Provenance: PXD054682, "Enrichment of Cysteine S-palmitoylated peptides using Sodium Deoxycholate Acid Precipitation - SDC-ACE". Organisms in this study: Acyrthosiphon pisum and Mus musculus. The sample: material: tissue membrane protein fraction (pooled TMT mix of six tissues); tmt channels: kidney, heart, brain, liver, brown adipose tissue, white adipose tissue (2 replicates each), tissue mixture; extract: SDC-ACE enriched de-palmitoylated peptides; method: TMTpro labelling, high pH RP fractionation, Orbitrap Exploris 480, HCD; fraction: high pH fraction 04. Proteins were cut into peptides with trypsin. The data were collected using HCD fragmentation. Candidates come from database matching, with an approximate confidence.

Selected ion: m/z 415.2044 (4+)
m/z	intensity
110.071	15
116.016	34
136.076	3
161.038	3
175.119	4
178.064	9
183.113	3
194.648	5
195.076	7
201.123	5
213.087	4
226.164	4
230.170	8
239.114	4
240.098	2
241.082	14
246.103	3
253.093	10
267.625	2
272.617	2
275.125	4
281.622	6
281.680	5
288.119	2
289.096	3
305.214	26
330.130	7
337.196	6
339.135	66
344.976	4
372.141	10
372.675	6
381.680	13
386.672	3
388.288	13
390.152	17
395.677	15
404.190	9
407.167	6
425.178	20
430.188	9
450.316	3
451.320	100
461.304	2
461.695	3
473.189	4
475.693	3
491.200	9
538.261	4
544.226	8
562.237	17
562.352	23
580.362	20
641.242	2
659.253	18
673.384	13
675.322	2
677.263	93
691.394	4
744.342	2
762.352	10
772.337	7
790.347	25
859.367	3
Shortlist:
* DHHTADLC(cam)QEK(tmtpro) (0.98)
Modifications: carbamidomethylation on C8 and a TMTpro tag on K11
Formula: C62[13C]7H109N19[15N]2O24S
Calculated mass: 1656.7851 Da
Error: +2.1 ppm
Backbone bonds with an ion: 9 of 10
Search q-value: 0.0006
Protein's organism: Mus musculus
Measured neutral mass: 1656.788 Da
Stretches of unproven order: D1-H2
Peak annotations: y1 = 451.320, y1(2+) = 226.164, y2 = 580.362, b2 = 253.093, b3 = 390.152, b4 = 491.200, b4(2+) = 246.103, b5 = 562.237, b5(2+) = 281.622, b6 = 677.263, b6(2+) = 339.135, b7 = 790.347, b7(2+) = 395.677, b8(2+) = 475.693, y2-H2O = 562.352, y2-H2O(2+) = 281.680, y3-NH3 = 691.394, b3-H2O = 372.141, b4-H2O = 473.189, b5-H2O = 544.226, b5-H2O(2+) = 272.617, b6-H2O = 659.253, b6-H2O(2+) = 330.130, b7-H2O = 772.337, b7-H2O(2+) = 386.672, a7 = 762.352, int. HT = 239.114, int. HH = 275.125, int. TAD = 288.119, int. C(cam)Q = 289.096, int. HTAD = 425.178, imm(H) = 110.071, cleaved tag = 305.214